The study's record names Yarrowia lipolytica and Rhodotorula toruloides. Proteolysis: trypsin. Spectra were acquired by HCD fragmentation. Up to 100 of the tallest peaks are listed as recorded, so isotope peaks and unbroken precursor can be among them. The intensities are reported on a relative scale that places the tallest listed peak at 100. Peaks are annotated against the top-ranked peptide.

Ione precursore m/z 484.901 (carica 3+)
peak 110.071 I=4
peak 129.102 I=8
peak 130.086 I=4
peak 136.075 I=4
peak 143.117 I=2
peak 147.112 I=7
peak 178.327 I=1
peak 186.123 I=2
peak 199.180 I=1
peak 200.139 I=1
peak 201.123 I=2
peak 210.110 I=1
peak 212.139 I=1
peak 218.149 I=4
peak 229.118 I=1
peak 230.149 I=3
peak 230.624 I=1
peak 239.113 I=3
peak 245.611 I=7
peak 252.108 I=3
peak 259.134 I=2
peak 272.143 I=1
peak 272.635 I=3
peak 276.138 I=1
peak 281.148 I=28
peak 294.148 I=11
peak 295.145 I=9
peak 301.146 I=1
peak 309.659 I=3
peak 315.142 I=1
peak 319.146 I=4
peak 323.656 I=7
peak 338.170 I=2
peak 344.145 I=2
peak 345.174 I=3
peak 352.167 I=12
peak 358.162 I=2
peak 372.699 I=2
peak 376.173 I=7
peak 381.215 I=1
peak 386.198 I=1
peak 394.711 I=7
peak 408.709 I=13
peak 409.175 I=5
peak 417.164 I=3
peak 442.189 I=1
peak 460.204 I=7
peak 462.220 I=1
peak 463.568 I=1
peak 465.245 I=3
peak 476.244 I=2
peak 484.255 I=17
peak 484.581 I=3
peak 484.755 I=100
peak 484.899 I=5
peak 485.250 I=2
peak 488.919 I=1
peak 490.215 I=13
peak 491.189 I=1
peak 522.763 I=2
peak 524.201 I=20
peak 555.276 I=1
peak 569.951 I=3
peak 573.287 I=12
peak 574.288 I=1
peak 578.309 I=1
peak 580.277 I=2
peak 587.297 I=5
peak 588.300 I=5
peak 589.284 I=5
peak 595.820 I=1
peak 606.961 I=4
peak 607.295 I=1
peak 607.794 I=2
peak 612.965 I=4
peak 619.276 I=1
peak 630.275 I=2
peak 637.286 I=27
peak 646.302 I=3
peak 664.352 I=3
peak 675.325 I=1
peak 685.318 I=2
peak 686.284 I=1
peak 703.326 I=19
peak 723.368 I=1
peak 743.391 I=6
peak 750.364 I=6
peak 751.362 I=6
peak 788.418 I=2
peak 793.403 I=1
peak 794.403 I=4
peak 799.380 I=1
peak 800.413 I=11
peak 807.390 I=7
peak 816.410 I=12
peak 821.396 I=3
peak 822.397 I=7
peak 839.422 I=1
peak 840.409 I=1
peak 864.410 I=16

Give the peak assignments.
110.07 immonium H
129.10 y1-18
130.09 y1-17
147.11 y1
201.12 internal LD-28
229.12 internal LD
230.15 y2-64
239.11 b2
245.61 b4^2
252.11 internal HN
276.14 y2-18
294.15 y2
295.15 b5^2
315.14 b6-17^2
319.15 y5^2
323.66 b6^2
344.15 internal LDD
345.17 y3-64
352.17 b7^2
358.16 b3-18
376.17 b3
408.71 b8^2
409.18 y3
460.20 y4-64
462.22 a4
463.57 prec-64^3
484.90 prec^3
490.22 b4
522.76 b10^2
524.20 y4
573.29 y5-64
574.29 y5-64 isotope
580.28 b11^2
589.28 b5
607.79 y11^2
619.28 y5-18
637.29 y5
646.30 b6
685.32 b7-18
703.33 b7
743.39 y7-64
750.36 y6
788.42 a8
799.38 b8-17
800.41 y8-64
807.39 y7
816.41 b8
864.41 y8

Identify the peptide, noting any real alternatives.
THHNVGGLLDDM[+15.9949]K 99%

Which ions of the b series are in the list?
b2, b3, b4, b5, b6, b7, b8, b10 and b11.

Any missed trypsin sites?
No site was missed.